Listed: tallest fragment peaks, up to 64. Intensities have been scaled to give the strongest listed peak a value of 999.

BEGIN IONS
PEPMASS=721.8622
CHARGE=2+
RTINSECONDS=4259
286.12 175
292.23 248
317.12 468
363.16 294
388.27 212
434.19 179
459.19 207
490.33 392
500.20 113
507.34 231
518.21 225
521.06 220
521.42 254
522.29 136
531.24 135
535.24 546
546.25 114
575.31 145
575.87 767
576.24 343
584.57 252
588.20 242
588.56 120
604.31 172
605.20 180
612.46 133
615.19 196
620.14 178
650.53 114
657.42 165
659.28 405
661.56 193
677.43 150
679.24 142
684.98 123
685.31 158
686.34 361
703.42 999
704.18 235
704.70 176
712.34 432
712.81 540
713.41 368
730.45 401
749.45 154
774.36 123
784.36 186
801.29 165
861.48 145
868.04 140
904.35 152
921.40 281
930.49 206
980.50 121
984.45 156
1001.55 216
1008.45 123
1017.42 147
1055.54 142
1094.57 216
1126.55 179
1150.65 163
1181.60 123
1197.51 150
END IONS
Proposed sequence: VAAAEAEAAAEAAAAR (99%)
Modifications: none
Calculated monoisotopic mass: 1441.7161 Da
Matched intensity: 25%
Protein: Calponin-homology (CH) domain-containing protein (AB1Y20_004904, A0AB34IZJ4)
Position in protein: 708-723
Neutral mass: 1441.710 Da
Peak annotations:
317.12 y3
388.27 y4
459.19 y5
588.20 y6
659.28 y7
712.81 prec-H2O++
730.45 y8
784.36 b9
930.49 y10
984.45 b11
1001.55 y11
1055.54 b12
1126.55 b13
1197.51 b14

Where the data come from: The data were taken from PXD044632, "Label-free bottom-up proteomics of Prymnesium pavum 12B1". Species sampled: Prymnesium parvum. Sample details: strain: 12B1; material: lyophilized cell pellet; extract: tryptic peptides (urea/SDS lysate). Digestion was done with trypsin. Acquisition: CID on Orbitrap Fusion. Fragment tolerance: 0.5 m/z.